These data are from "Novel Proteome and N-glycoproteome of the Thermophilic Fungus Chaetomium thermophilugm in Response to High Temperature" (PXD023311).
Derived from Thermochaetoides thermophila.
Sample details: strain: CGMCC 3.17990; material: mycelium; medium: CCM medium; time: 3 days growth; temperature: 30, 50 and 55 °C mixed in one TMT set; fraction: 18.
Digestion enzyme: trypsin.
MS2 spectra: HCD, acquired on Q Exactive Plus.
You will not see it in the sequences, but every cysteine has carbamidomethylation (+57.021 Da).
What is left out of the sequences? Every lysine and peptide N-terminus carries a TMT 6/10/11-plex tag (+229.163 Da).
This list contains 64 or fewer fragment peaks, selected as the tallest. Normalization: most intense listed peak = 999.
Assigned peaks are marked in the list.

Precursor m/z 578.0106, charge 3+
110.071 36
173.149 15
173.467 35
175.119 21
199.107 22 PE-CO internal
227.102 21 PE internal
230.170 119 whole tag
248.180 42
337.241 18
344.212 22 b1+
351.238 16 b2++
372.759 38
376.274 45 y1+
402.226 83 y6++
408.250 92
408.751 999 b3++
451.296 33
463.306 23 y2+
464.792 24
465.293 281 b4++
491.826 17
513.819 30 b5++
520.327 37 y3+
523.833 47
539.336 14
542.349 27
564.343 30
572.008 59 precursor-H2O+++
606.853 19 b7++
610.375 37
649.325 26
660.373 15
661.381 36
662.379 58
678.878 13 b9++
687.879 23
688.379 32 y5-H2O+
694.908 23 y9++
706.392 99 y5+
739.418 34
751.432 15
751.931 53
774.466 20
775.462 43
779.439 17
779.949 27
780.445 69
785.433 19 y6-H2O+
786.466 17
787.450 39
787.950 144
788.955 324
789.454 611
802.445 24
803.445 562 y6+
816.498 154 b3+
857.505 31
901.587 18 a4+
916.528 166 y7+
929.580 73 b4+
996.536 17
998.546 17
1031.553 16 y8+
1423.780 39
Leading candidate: NKDIPEGGSK
Confidence in the match: 99%
Mods: only the fixed ones; Calculated mass: 1731.0135 Da; Mass error: -2.1 ppm; Cleavages seen: 8 of 9; Taxon: Chaetomium thermophilum